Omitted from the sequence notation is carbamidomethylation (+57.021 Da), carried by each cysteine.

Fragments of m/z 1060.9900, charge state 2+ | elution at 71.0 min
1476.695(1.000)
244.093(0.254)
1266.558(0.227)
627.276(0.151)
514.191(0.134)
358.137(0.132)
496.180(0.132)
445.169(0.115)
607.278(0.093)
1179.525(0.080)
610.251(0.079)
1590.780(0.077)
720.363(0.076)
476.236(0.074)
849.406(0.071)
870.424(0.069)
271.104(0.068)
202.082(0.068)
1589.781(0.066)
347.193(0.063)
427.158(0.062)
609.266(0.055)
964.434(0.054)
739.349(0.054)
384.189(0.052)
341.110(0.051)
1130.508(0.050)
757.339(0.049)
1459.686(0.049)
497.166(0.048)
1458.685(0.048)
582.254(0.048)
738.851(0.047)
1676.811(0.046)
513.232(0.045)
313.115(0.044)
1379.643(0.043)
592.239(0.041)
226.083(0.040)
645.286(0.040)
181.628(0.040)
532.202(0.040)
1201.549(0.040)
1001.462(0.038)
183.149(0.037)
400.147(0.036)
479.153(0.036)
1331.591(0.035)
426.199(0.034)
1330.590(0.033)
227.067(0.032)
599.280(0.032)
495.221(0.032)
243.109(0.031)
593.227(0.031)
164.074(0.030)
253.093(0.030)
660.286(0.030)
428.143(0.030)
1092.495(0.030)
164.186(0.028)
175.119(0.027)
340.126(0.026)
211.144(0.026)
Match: DQNSSLPISSQDELMEAEK - 0.99
Modified residues: none | Chemical formula: C86H141N23O37S | Cleavages seen: 15 of 18 | Observed mass: 2119.965 Da | Residues whose order the peaks leave open: D1-Q2, A17-K19
Peak labels: 183.149 [int LP-28]; 202.082 [int NS]; 211.144 [int LP]; 226.083 [b2-18]; 227.067 [b2-17]; 243.109 [int QN]; 244.093 [b2]; 340.126 [b3-18]; 341.110 [b3-17]; 347.193 [y3]; 358.137 [b3]; 427.158 [b4-18]; 428.143 [b4-17]; 445.169 [b4]; 476.236 [y4]; 514.191 [b5-18]; 532.202 [b5]; 607.278 [y5]; 627.276 [b6-18]; 645.286 [b6]; 720.363 [y6]; 738.851 [y13^2]; 739.349 [y13^2 M+1]; 849.406 [y7]; 964.434 [y8]; 1092.495 [y9]; 1179.525 [y10]; 1266.558 [y11]; 1379.643 [y12]; 1458.685 [y13-18]; 1459.686 [y13-18 M+1]; 1476.695 [y13]; 1589.781 [y14]; 1590.780 [y14 M+1]; 1676.811 [y15]

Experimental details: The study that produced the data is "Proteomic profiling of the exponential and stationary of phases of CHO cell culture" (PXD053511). Species of origin: Cricetulus griseus. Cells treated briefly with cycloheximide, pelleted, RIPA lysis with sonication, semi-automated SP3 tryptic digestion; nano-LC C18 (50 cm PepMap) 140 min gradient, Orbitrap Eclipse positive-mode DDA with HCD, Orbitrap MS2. Peptides were produced with trypsin as the protease. For these measurements the instrument was Orbitrap Eclipse and fragmentation was done by HCD.